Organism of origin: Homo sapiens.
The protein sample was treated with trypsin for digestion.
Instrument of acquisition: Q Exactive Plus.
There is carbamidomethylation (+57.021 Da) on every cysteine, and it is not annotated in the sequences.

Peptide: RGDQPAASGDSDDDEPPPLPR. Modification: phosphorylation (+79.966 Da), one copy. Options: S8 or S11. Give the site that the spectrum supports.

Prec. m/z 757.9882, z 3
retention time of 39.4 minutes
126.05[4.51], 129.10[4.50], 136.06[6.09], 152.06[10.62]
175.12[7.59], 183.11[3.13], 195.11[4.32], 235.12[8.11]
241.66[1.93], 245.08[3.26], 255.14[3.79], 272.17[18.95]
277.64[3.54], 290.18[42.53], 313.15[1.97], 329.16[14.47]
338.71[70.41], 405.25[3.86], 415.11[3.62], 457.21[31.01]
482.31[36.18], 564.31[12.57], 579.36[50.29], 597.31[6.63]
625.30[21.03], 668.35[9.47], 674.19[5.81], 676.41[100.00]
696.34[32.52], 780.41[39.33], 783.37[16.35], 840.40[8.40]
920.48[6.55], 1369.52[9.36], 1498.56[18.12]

The modification sits at S11, so the peptide is RGDQPAASGDS(ph)DDDEPPPLPR. The ions b8 at 783.37 and b9 at 840.40 fit S11 and not S8.

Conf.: near certain
Annotated peaks: 676.41 y6 | 338.71 y6^2 | 579.36 y5 | 290.18 y5^2 | 482.31 y4 | 696.34 b7 | 457.21 b4 | 625.30 b6 | 272.17 y2 | 1498.56 b15-98 | 783.37 b8 | 329.16 b3 | 668.35 a7 | 1369.52 b14-98 | 840.40 b9 | 175.12 y1 | 597.31 a6 | 920.48 y8 | 195.11 internal-PP | 405.25 internal-PPPL | 255.14 y2-17 | 277.64 b5^2 | 245.08 internal-DE | 313.15 b6^2 | 241.66 y4^2